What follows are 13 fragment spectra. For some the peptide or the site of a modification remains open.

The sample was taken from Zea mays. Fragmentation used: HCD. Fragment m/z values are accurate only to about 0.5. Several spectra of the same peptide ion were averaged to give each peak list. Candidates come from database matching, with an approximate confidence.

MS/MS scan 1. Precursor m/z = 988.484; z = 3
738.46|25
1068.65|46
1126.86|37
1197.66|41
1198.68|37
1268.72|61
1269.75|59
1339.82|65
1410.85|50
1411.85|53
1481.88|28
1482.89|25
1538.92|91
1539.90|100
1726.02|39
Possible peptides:
1. AGN[Deamidated]GAIVESDPLNWGAAAAELAGSHLDEVK - 0.40
2. AGNGAIVESDPLN[Deamidated]WGAAAAELAGSHLDEVK - 0.15
Annotated peaks (best match): 1068.65 [y10]; 1197.66 [y11]; 1268.72 [y12]; 1339.82 [y13]; 1410.85 [y14]; 1481.88 [y15]; 1538.92 [y16]; 1198.68 [y11 isotope]; 1269.75 [y12 isotope]; 1411.85 [y14 isotope]; 1539.90 [y16 isotope]

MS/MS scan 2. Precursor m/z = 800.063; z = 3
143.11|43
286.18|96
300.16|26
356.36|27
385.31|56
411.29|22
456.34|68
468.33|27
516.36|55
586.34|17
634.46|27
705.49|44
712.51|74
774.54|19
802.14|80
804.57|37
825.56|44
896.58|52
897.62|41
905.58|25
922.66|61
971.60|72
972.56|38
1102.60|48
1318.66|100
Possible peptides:
1. ADVVAVLQGGAVSEMGAHDELMAK - 0.90
Annotated peaks: 971.60 [y9]; 1102.60 [y10]; 1318.66 [y12]; 516.36 [y15 3+]; 802.14 [y16 2+]; 922.66 [y18 2+]; 286.18 [b3]; 385.31 [b4]; 456.34 [b5]; 705.49 [b15-H2O 2+ or y21 3+]; 825.56 [a9 or y7-H2O]; 972.56 [y9 isotope]

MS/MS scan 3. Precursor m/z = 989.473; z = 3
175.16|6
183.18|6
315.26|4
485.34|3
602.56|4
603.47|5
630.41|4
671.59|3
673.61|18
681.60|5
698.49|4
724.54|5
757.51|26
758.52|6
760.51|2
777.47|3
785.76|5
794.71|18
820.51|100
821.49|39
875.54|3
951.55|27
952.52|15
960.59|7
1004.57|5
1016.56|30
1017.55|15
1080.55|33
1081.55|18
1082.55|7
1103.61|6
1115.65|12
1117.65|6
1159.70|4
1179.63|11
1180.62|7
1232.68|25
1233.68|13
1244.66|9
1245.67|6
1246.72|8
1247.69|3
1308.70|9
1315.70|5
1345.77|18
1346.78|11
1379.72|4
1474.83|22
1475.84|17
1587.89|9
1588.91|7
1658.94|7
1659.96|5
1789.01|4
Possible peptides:
1. DLSQADFGRLEIELAEVEMPGLM[Oxidation]AC[Carbamidomethyl]R - 0.98
Annotated peaks: 175.16 [y1]; 820.51 [y7]; 951.55 [y8]; 1080.55 [y9]; 1179.63 [y10]; 1308.70 [y11]; 1379.72 [y12]; 630.41 [b6]; 777.47 [b7]; 1103.61 [b10]; 1232.68 [b11]; 1345.77 [b12]; 673.61 [b12 2+]; 1474.83 [b13]; 1587.89 [b14]; 794.71 [b14 2+]; 1658.94 [b15]; 760.51 [b7-NH3]; 821.49 [y7 isotope]; 952.52 [y8 isotope]; 1081.55 [y9 isotope]; 1180.62 [y10 isotope]; 1233.68 [b11 isotope]; 1346.78 [b12 isotope]; 1475.84 [b13 isotope]; 1588.91 [b14 isotope]; 1659.96 [b15 isotope]

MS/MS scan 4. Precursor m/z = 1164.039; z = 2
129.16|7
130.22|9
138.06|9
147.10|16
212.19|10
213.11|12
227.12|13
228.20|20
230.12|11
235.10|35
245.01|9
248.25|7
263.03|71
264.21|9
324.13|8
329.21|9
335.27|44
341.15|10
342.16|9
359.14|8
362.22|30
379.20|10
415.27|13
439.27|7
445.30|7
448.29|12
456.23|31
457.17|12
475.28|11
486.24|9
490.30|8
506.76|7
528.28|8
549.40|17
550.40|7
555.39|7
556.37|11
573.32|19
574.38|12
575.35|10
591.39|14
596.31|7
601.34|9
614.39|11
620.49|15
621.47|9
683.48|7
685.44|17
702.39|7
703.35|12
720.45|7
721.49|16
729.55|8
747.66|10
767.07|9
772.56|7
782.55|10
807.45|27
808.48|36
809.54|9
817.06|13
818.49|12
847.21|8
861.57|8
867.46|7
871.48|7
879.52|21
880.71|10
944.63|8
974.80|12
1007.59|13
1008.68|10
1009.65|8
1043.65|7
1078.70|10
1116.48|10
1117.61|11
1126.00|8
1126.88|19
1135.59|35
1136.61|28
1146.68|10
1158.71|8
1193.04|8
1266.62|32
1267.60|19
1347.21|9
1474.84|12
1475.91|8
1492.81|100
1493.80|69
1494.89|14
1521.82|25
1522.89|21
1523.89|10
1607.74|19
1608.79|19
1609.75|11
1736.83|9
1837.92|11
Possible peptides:
1. DFVQTEDPEMGAQASTATISTK - 0.99
Annotated peaks: 147.10 [y1]; 248.25 [y2]; 335.27 [y3]; 448.29 [y4]; 549.40 [y5]; 620.49 [y6]; 721.49 [y7]; 808.48 [y8]; 879.52 [y9]; 1007.59 [y10]; 1078.70 [y11]; 1135.59 [y12]; 1266.62 [y13]; 1492.81 [y15]; 1607.74 [y16]; 1736.83 [y17]; 1837.92 [y18]; 263.03 [b2]; 362.22 [b3]; 490.30 [b4]; 591.39 [b5]; 720.45 [b6]; 129.16 [y1-H2O]; 130.22 [y1-NH3]; 1117.61 [y12-H2O]; 573.32 [b5-H2O]; 702.39 [b6-H2O]; 703.35 [b6-NH3]; 1043.65 [b9-H2O]; 235.10 [a2]; 807.45 [a7]; 550.40 [y5 isotope]; 809.54 [y8 isotope]; 880.71 [y9 isotope]; 1008.68 [y10 isotope]; 1136.61 [y12 isotope]; 1267.60 [y13 isotope]; 1493.80 [y15 isotope]; 1608.79 [y16 isotope]

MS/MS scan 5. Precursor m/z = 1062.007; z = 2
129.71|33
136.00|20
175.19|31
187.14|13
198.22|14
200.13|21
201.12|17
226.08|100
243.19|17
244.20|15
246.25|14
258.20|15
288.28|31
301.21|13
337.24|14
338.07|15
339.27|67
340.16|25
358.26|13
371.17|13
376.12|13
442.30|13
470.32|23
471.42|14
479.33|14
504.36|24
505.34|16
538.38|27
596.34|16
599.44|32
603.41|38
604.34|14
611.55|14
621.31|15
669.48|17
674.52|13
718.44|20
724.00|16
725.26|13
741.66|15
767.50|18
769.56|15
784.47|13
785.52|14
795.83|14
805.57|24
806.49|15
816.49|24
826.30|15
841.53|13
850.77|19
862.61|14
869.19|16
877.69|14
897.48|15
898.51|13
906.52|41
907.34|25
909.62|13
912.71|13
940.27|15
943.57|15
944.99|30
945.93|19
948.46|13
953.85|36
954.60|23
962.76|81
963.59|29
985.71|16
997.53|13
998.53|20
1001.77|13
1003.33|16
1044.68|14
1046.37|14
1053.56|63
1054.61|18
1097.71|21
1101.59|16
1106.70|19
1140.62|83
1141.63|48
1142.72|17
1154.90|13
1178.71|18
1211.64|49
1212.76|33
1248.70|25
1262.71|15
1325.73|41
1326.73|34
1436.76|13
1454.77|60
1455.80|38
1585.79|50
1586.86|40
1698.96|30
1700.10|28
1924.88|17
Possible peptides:
1. AQPQLMENASFTSDVSEIR - 0.99
Annotated peaks: 175.19 [y1]; 288.28 [y2]; 504.36 [y4]; 603.41 [y5]; 718.44 [y6]; 805.57 [y7]; 906.52 [y8]; 1053.56 [y9]; 1140.62 [y10]; 1211.64 [y11]; 1325.73 [y12]; 1454.77 [y13]; 1585.79 [y14]; 1698.96 [y15]; 962.76 [y17 2+]; 200.13 [b2]; 538.38 [b5]; 669.48 [b6]; 1436.76 [y13-H2O]; 604.34 [y5 isotope]; 806.49 [y7 isotope]; 907.34 [y8 isotope]; 1054.61 [y9 isotope]; 1141.63 [y10 isotope]; 1212.76 [y11 isotope]; 1326.73 [y12 isotope]; 1455.80 [y13 isotope]; 1586.86 [y14 isotope]; 1700.10 [y15 isotope]

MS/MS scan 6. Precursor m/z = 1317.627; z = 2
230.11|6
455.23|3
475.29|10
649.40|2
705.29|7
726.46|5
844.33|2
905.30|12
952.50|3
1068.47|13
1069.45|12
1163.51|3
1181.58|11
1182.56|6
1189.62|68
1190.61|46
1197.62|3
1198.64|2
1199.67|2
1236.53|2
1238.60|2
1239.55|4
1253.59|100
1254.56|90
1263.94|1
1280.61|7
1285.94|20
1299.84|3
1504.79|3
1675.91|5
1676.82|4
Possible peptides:
1. DGGLLM[Oxidation]QLDGNSHVIYAETEAAGTR - 0.90
Annotated peaks: 475.29 [y5]; 705.29 [y7]; 905.30 [y9]; 1068.47 [y10]; 1181.58 [y11]; 1280.61 [y12]; 1504.79 [y14]; 1675.91 [y16]; 952.50 [y18 2+]; 230.11 [b3]; 844.33 [b8]; 1163.51 [y11-H2O]; 1182.56 [y11 isotope]; 1676.82 [y16 isotope]

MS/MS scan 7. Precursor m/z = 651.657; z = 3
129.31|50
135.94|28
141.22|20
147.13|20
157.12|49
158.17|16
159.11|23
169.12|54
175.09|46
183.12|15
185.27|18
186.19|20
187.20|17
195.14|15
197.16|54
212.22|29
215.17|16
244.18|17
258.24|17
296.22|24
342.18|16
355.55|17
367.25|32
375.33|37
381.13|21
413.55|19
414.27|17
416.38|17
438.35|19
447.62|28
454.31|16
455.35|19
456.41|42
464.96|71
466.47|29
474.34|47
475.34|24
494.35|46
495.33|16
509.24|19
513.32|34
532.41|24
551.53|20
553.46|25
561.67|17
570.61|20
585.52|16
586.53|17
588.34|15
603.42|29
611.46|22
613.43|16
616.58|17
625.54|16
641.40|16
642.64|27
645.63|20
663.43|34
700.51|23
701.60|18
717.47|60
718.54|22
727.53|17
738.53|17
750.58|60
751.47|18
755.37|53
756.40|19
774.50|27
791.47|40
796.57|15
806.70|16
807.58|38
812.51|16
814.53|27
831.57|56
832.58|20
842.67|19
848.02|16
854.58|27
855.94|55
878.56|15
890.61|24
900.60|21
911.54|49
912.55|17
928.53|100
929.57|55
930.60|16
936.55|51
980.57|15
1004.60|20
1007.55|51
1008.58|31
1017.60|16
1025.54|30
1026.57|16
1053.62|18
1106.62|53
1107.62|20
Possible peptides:
1. AN[Deamidated]GHIFNVGNPNNEVTVR - 0.99
Annotated peaks: 175.09 [y1]; 375.33 [y3]; 474.34 [y4]; 603.42 [y5]; 717.47 [y6]; 831.57 [y7]; 928.53 [y8]; 464.96 [y8 2+]; 855.94 [y15 2+]; 244.18 [b3]; 381.13 [b4]; 494.35 [b5]; 641.40 [b6]; 755.37 [b7]; 854.58 [b8]; 911.54 [b9]; 456.41 [b9 2+]; 1025.54 [b10]; 513.32 [b10 2+]; 157.12 [y1-H2O]; 814.53 [y7-NH3]; 169.12 [b2-H2O]; 159.11 [a2]; 613.43 [a6]; 495.33 [b5 isotope]; 718.54 [y6 isotope]; 756.40 [b7 isotope]; 832.58 [y7 isotope]; 912.55 [b9 isotope]; 929.57 [y8 isotope]; 1026.57 [b10 isotope]

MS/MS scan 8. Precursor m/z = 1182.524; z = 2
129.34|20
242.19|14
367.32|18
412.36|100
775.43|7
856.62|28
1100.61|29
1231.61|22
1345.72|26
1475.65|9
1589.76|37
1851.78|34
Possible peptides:
1. ALQSIMMDENMEDSDIEPAPK - 0.90
Annotated peaks: 412.36 [y4]; 856.62 [y8]; 1100.61 [y10]; 1231.61 [y11]; 1345.72 [y12]; 1589.76 [y14]; 1851.78 [y16]; 775.43 [b7]; 129.34 [y1-H2O]

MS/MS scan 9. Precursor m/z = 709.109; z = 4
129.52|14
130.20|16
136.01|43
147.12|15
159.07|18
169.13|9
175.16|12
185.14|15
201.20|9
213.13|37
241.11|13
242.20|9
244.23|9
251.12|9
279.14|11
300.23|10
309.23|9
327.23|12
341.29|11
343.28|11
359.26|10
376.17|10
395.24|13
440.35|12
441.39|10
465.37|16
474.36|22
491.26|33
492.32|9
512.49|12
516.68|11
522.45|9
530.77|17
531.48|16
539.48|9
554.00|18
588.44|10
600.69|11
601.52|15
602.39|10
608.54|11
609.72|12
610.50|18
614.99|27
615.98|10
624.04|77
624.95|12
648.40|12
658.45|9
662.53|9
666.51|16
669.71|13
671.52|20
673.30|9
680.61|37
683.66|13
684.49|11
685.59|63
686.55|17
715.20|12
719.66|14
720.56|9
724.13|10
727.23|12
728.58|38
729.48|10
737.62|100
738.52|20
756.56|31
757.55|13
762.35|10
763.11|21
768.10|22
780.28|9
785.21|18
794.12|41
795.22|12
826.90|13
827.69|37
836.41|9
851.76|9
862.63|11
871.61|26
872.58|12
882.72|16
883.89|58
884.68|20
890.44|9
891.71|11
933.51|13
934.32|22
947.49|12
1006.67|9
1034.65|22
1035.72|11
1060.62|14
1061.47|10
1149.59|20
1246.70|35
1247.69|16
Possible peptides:
1. EGAHTAVSHGLWLN[Deamidated]IPDYDAPTQLVK - 0.99
Annotated peaks: 147.12 [y1]; 359.26 [y3]; 588.44 [y5]; 685.59 [y6]; 756.56 [y7]; 871.61 [y8]; 1034.65 [y9]; 1149.59 [y10]; 395.24 [b4]; 890.44 [b9]; 947.49 [b10]; 474.36 [b10 2+]; 1060.62 [b11]; 680.61 [b13 2+]; 130.20 [y1-NH3]; 341.29 [y3-H2O]; 169.13 [b2-H2O]; 648.40 [b7-H2O]; 624.04 [b12 2+ or y11 2+]; 737.62 [y13 2+ or b14 2+]; 1246.70 [y11 or b12]; 136.01 [imm Y]; 686.55 [y6 isotope]; 757.55 [y7 isotope]; 872.58 [y8 isotope]; 1035.72 [y9 isotope]; 1061.47 [b11 isotope]

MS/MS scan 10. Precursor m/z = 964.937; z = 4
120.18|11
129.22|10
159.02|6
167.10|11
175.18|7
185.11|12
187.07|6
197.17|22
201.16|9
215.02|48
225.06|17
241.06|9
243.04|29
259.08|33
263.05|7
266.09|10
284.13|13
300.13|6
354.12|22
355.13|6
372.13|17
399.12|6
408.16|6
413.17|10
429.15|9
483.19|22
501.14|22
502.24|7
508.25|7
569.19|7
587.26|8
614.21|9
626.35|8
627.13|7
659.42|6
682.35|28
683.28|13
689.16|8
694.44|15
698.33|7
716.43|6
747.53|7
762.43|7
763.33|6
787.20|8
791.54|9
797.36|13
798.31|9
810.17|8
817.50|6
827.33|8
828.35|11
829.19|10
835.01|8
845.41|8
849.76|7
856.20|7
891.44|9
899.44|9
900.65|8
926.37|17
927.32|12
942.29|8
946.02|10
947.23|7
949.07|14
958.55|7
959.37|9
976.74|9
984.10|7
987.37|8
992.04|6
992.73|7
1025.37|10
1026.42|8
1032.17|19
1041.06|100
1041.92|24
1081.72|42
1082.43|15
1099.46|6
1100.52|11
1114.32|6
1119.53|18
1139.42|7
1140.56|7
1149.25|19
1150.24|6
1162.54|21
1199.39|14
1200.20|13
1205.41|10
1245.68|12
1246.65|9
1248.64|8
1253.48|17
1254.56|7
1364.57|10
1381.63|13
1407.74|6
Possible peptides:
1. EIEEIGEN[Deamidated]KGPDFTSEPSVESSIQNNVEDSSSHHK - 0.99
Annotated peaks: 284.13 [y2]; 508.25 [y4]; 682.35 [y6]; 797.36 [y7]; 399.12 [y7 2+]; 926.37 [y8]; 1025.37 [y9]; 1139.42 [y10]; 1253.48 [y11]; 1381.63 [y12]; 791.54 [y14 2+]; 835.01 [y15 2+]; 899.44 [y16 2+]; 949.07 [y17 2+]; 1041.06 [y19 2+]; 694.44 [y19 3+]; 1149.25 [y21 2+]; 1199.39 [y22 2+]; 1081.72 [y30 3+]; 1119.53 [y31 3+]; 1162.54 [y32 3+]; 243.04 [b2]; 372.13 [b3]; 501.14 [b4]; 614.21 [b5]; 1100.52 [b10]; 266.09 [y2-H2O]; 1364.57 [y12-NH3]; 225.06 [b2-H2O]; 354.12 [b3-H2O]; 483.19 [b4-H2O]; 1082.43 [b10-H2O]; 215.02 [a2]; 120.18 [imm F]; 355.13 [b3-H2O isotope]; 502.24 [b4 isotope]; 683.28 [y6 isotope]; 927.32 [y8 isotope]; 1254.56 [y11 isotope]

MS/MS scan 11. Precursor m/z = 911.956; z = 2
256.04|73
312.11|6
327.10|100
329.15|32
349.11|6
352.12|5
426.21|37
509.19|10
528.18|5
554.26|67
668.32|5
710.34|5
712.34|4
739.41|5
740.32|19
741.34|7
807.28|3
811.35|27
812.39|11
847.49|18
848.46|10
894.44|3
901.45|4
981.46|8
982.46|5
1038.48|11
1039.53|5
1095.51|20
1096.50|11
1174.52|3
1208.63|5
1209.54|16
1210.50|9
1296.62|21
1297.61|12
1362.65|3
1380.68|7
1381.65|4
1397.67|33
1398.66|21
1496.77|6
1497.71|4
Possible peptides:
1. [Acetyl]-AAAAVTSNGGAVAAN[Deamidated]GPAPGR - 0.99
Annotated peaks: 329.15 [y3]; 554.26 [y6]; 740.32 [y8]; 811.35 [y9]; 981.46 [y11]; 1038.48 [y12]; 1095.51 [y13]; 1209.54 [y14]; 1296.62 [y15]; 1397.67 [y16]; 1496.77 [y17]; 256.04 [b3]; 327.10 [b4]; 426.21 [b5]; 312.11 [y3-NH3]; 1380.68 [y16-NH3]; 509.19 [b6-H2O]; 710.34 [b8-H2O]; 741.34 [y8 isotope]; 812.39 [y9 isotope]; 982.46 [y11 isotope]; 1039.53 [y12 isotope]; 1096.50 [y13 isotope]; 1210.50 [y14 isotope]; 1297.61 [y15 isotope]; 1381.65 [y16-NH3 isotope]; 1398.66 [y16 isotope]; 1497.71 [y17 isotope]

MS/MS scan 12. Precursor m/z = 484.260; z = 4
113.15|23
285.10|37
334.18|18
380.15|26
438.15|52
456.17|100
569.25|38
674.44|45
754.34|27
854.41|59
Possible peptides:
1. ASSILPAM[Oxidation]VGHTIAIHN[Deamidated]GK - 0.60
Annotated peaks: 456.17 [y4]; 854.41 [y8]; 438.15 [y4-H2O]; 285.10 [y5 2+ or b6 2+]; 569.25 [y5 or b6]; 674.44 [b14-H2O 2+ or y13-H2O 2+]

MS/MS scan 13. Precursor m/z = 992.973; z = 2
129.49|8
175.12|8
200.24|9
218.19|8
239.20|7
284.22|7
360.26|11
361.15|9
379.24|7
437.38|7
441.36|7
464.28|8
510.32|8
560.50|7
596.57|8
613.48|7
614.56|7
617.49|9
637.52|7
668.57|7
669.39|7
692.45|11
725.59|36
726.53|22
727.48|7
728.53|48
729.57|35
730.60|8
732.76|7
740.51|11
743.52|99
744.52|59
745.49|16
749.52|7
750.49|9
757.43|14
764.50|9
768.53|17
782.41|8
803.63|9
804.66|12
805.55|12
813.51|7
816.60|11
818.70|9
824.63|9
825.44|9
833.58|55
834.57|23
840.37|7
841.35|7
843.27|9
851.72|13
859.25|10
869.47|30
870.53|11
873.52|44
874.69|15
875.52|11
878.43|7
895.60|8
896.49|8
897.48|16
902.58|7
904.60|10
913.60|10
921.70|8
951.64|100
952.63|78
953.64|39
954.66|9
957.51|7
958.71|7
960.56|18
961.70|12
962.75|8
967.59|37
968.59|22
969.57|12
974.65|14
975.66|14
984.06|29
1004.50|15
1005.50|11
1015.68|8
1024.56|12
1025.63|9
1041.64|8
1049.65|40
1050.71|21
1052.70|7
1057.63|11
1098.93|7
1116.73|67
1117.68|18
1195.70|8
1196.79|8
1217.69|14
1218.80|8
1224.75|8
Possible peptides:
1. AAQSATTHTPPTNTMDAAAK - 0.90
Annotated peaks: 218.19 [y2]; 360.26 [y4]; 510.32 [y10 2+]; 1116.73 [y11]; 1217.69 [y12]; 728.53 [y14 2+]; 957.51 [y19 2+]; 768.53 [b8]; 869.47 [b9]; 200.24 [y2-H2O]; 904.60 [y9-H2O]; 613.48 [b7-H2O]; 750.49 [b8-H2O]; 740.51 [a8]; 984.06 [prec-H2O 2+]; 870.53 [b9 isotope]; 1117.68 [y11 isotope]; 1218.80 [y12 isotope]